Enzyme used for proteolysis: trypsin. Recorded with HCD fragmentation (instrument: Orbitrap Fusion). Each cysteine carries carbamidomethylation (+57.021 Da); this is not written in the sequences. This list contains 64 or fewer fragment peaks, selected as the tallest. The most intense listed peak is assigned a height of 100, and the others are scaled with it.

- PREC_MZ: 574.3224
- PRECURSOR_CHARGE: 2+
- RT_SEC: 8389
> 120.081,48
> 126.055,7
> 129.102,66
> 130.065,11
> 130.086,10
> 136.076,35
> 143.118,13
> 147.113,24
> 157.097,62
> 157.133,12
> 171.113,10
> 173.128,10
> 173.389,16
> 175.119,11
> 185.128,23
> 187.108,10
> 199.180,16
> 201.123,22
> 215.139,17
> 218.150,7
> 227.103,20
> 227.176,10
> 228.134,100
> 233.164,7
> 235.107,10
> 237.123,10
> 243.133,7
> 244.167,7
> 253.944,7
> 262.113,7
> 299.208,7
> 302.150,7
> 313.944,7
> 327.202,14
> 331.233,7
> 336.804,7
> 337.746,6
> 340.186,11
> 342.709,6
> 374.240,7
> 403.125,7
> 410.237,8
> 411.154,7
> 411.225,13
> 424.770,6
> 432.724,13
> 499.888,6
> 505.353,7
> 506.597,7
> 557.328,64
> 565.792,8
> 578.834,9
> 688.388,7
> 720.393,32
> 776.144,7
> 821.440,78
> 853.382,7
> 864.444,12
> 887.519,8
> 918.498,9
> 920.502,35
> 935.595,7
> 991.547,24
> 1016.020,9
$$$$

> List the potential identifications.
[Carbamyl]-LAVTYPEIAK - 0.90

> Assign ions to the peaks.
b2 = 228.134; y7 = 821.440; a1 = 129.102; y5 = 557.328; b1 = 157.097; y8 = 920.502; imm(Y) = 136.076; y6 = 720.393; y1 = 147.113; y9 = 991.547; int. IA = 185.128; y2-NH3 = 201.123; int. PE = 227.103; int. EI-CO = 215.139; b3 = 327.202; int. AV-CO = 143.118; y7²⁺ = 411.225; int. IA-CO = 157.133; int. PEI = 340.186; int. AV = 171.113; y1-NH3 = 130.086; b4-H2O = 410.237; int. EI = 243.133; y3 = 331.233; y2 = 218.150; a3 = 299.208